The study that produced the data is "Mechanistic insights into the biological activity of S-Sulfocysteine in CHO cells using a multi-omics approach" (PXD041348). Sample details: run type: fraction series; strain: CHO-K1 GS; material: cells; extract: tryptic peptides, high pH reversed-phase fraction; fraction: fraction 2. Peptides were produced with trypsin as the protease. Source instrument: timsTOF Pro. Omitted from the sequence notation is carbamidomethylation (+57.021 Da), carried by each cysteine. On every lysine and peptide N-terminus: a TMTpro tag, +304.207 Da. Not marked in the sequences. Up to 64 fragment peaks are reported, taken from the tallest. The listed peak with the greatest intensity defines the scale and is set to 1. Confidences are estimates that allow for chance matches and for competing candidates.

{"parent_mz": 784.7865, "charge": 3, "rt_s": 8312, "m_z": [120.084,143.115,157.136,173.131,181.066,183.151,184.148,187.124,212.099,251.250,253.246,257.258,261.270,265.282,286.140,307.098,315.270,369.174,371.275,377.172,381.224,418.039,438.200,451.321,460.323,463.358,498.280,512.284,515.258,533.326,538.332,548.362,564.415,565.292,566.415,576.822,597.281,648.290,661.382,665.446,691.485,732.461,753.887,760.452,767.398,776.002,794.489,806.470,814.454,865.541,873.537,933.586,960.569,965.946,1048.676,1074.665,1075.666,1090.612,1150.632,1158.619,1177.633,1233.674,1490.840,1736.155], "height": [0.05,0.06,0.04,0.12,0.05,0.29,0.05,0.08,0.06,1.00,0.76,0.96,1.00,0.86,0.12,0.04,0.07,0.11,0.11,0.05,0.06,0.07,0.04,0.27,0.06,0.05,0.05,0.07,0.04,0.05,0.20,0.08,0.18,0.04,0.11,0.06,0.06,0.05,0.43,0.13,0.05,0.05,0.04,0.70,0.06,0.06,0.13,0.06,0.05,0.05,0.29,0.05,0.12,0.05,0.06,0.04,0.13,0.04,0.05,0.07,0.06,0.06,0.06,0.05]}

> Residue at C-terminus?
Lysine, written K.

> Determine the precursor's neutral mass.
From (m/z − 1.00728) × 3 we get 2351.338 Da.

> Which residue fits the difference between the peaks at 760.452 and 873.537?
Observed 113.085, residue mass 113.084, matched to leucine or isoleucine (L/I).

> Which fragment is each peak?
{"451.321": "y1 +K", "665.446": "y3 +TI", "794.489": "y4 +E", "865.541": "y5 +A", "1075.666": "y7 +PI", "538.332": "y7 2+", "533.326": "b2 +ID", "661.382": "b4 +GA", "760.452": "b5 +V", "873.537": "b6 +I", "960.569": "b7 +S", "1158.619": "b9-H2O", "732.461": "a5", "286.140": "STP internal"}

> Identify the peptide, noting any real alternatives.
#1 IDGAVISESTPIAETIK [secure]

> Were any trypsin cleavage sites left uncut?
No.